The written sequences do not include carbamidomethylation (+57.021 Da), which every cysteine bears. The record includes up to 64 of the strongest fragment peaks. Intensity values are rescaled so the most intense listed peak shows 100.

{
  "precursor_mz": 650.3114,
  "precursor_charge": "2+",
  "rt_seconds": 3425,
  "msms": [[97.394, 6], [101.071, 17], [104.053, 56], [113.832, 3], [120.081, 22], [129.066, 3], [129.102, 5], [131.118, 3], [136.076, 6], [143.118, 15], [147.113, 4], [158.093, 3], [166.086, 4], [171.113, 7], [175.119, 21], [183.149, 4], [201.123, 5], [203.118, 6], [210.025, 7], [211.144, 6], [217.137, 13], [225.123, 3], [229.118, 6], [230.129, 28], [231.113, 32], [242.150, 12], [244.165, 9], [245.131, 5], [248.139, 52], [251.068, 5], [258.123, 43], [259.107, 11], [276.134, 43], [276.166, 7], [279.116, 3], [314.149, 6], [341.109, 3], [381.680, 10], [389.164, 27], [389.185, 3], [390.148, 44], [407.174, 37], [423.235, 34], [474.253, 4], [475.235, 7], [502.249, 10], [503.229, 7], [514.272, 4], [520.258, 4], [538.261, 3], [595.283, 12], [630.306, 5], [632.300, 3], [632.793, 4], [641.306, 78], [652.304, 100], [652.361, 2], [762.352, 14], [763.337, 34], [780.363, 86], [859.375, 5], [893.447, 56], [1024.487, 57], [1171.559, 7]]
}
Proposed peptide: QFMIQGGDFTR (confidence 99%)
Theoretical neutral mass: 1298.6078 Da
Mass error: +0.4 ppm
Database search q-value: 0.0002
Protein match: Peptidyl-prolyl cis-trans isomerase (PLOB_00037165, A0ABN8S914)
Organism: Porites lobata
Neutral mass: 1298.608 Da
Order taken from the database: none
Peak annotations: 101.071: a1, 104.053: imm(M), 120.081: imm(F), 158.093: y1-NH3, 175.119: y1, 217.137: internal-MI-CO, 242.150: internal-IQ, 245.131: internal-MI, 248.139: a2, 258.123: b2-H2O, 259.107: b2-NH3, 276.134: b2, 276.166: y2, 279.116: internal-FM, 381.680: y7-H2O++, 389.164: b3-H2O, 390.148: b3-NH3, 407.174: b3, 423.235: y3, 502.249: b4-H2O, 503.229: b4-NH3, 520.258: b4, 538.261: y4, 595.283: y5, 630.306: b5-H2O, 641.306: parent-H2O++, 652.304: y6, 762.352: b7, 763.337: y7-NH3, 780.363: y7, 859.375: b8-H2O, 893.447: y8, 1024.487: y9, 1171.559: y10

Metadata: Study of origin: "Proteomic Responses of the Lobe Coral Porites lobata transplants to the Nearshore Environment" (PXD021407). The sample was prepared from Porites lobata. Digestion of the proteins employed trypsin. Instrument used: Q Exactive. Fragmentation used: HCD.